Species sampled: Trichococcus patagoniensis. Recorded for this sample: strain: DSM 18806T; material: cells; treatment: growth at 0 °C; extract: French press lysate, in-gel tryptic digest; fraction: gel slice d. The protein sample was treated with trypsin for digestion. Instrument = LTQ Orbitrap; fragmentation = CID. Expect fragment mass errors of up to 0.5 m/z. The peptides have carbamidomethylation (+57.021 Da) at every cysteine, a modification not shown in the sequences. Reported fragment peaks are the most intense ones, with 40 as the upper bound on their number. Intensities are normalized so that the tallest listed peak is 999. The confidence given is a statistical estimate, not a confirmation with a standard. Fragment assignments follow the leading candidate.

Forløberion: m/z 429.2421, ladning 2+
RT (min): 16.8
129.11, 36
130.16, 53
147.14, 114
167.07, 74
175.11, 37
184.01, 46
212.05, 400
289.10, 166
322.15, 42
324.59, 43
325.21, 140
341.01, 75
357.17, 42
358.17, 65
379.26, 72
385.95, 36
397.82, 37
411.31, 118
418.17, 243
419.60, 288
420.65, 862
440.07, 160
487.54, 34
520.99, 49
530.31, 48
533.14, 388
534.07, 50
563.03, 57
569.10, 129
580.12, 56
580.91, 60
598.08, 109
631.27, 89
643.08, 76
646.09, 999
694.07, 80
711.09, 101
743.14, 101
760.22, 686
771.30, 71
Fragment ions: 147.14 y1, 418.17 y4, 533.14 y5, 646.09 y6, 760.22 y7, 212.05 b2, 325.21 b3, 440.07 b4, 598.08 b6, 711.09 b7, 129.11 y1-H2O, 743.14 y7-NH3, 580.12 b6-H2O, 694.07 b7-NH3, 184.01 a2, 534.07 y5 13C
Sequences that fit:
1) PNIDSAIK - 0.99
Mods: none
Chemical formula: C37H64N10O13
Calculated mass: 856.4654 Da
Error: +4.9 ppm
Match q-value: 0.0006
Protein: Small ribosomal subunit protein bS20 (rpsT, A0A2T5IRE7)
Protein positions: 2-9
Organism: Trichococcus patagoniensis
Observed mass: 856.470 Da
Order not shown by the fragments: S5-A6